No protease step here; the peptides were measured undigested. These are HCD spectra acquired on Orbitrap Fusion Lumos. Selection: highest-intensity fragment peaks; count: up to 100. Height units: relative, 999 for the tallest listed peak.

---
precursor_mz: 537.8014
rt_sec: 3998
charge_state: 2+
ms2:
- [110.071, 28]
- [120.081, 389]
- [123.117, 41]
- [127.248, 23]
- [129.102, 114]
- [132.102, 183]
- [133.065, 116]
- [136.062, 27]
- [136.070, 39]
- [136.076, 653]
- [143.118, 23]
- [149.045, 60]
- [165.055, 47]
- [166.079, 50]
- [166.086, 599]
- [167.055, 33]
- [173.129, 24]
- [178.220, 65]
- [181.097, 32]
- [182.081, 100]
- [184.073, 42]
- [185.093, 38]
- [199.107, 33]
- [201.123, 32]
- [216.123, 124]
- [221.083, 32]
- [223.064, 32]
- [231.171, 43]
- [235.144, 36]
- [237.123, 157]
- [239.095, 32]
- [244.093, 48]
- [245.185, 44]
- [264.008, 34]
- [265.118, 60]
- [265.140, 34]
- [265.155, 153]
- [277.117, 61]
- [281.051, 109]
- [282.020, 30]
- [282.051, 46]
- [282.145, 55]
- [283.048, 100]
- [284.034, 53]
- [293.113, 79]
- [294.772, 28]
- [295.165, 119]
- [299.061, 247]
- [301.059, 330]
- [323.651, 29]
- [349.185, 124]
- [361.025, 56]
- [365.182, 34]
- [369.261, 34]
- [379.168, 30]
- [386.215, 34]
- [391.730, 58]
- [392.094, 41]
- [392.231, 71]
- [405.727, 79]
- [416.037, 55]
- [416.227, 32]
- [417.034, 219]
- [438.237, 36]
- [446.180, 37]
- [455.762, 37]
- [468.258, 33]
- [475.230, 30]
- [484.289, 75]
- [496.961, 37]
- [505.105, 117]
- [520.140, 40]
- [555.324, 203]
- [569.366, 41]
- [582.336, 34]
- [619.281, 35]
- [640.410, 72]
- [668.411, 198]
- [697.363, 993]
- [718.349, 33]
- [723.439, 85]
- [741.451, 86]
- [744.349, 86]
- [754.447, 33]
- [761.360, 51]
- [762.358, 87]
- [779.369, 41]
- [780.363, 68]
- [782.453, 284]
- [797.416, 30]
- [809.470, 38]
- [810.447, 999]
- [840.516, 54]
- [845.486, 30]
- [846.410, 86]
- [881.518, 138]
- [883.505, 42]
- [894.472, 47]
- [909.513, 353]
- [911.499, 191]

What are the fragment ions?
166.086 is y1, 265.155 is y2, 845.486 is y7, 386.215 is b3, 582.336 is b5, 697.363 is b6, 349.185 is b6 2+, 810.447 is b7, 405.727 is b7 2+, 909.513 is b8, 782.453 is a7, 881.518 is a8, 468.258 is internal RPVD, 120.081 is imm. F

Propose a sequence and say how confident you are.
TQRPVDIVF
Probability: 0.99